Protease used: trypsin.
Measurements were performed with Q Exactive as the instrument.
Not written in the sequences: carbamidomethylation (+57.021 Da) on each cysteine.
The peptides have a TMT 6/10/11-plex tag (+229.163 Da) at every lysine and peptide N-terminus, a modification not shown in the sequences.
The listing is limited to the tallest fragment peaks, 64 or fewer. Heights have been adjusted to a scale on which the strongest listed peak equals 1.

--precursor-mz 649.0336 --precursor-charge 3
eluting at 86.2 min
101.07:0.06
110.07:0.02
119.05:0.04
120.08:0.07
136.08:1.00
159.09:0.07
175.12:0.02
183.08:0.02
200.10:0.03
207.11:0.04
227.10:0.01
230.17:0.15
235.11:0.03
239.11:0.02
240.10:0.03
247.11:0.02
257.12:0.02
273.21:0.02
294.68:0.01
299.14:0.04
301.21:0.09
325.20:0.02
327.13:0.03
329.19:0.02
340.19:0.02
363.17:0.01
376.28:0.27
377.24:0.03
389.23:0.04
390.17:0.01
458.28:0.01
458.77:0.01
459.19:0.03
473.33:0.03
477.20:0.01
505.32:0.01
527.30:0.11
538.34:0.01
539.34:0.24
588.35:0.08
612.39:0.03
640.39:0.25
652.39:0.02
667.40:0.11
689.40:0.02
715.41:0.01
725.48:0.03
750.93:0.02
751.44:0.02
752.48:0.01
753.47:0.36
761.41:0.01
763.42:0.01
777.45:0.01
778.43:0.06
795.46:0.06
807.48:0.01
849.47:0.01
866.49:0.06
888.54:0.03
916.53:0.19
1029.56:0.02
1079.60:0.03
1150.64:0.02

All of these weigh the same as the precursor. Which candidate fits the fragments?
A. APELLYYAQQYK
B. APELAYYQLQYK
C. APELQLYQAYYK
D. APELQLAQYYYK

A, i.e. APELLYYAQQYK. Looking at matched b and y ions, we get 13 for A, 6 for B, 5 for C and 5 for D.

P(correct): 0.99
Marked peaks:
ion	m/z
immonium Q	101.07
immonium Y	136.08
AQ internal	200.10
YA-28 internal	207.11
PE internal	227.10
tag ion	230.17
YA internal	235.11
QQ internal	257.12
a1	273.21
YY-28 internal	299.14
b1	301.21
YY internal	327.13
PEL internal	340.19
YAQ internal	363.17
y1	376.28
b3	527.30
y2	539.34
a4	612.39
b4	640.39
y3	667.40
a5	725.48
b5	753.47
y4-18	777.45
y4-17	778.43
y4	795.46
y5-17	849.47
y5	866.49
a6	888.54
b6	916.53
y6	1029.56
b7	1079.60
b8	1150.64